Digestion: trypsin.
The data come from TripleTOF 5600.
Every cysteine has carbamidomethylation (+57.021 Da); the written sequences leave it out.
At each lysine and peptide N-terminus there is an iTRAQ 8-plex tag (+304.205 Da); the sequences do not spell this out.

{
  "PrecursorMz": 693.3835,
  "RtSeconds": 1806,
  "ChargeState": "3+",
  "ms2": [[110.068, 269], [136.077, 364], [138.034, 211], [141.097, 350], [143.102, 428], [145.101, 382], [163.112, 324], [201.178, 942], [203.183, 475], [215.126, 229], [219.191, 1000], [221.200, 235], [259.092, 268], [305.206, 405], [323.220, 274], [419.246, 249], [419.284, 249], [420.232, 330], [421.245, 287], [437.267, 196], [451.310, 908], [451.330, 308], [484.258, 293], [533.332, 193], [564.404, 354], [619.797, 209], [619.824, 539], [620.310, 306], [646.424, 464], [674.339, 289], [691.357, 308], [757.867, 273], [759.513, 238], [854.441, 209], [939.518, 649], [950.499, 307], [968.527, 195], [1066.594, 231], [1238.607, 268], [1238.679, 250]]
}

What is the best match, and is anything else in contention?
- DRDYLVGDFEIK (almost certain)

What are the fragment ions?
451.310: y1
564.404: y2
420.232: b1
691.357: b3
854.441: b4
484.258: b5^2+
1066.594: b6
1238.607: b8
619.824: b8^2+
757.867: b10^2+
674.339: b3-17
950.499: b5-17
136.077: Imm-Y

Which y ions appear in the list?
y1 and y2.

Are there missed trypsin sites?
1: after R2.

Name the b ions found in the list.
b1, b3, b4, b5, b6, b8 and b10.